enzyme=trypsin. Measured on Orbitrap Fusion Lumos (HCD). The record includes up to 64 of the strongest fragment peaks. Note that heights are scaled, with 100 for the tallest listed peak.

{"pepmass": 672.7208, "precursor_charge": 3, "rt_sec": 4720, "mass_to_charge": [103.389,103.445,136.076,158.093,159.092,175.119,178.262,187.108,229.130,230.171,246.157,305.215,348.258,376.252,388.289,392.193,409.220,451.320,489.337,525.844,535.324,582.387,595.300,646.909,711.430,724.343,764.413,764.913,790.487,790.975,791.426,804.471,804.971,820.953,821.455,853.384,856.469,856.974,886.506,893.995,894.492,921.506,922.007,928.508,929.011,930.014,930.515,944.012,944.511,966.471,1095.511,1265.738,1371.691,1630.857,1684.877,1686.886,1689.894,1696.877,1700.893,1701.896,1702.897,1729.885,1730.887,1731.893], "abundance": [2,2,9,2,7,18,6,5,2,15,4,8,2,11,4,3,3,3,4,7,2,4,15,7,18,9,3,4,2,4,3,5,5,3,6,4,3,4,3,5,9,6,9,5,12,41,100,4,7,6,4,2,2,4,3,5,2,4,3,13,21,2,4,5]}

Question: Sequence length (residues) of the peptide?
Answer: The peptide has 11 residues.

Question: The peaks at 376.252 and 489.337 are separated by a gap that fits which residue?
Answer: Observed 113.085, residue mass 113.084, matched to leucine or isoleucine (L/I).

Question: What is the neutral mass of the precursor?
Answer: 2015.141 Da, where the mass equals 3 times (m/z − 1.00728).

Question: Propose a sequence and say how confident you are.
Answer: [+304.2071]-AIK[+304.2071]ELEEWYAR 99%

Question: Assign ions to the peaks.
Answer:
y1	175.119
y2	246.157
y3	409.220
y4	595.300
y5	724.343
y6	853.384
y7	966.471
y8	1095.511
y9^2	764.413
y10^2	820.953
b1	376.252
b2	489.337
b4^2	525.844
b5^2	582.387
b6^2	646.909
b7^2	711.430
b8^2	804.471
y1-NH3	158.093
y2-NH3	229.130
y3-NH3	392.193
a1	348.258
Y immonium	136.076
W immonium	159.092
cleaved tag	305.215
y9^2 iso1	764.913
b8^2 iso1	804.971
y10^2 iso1	821.455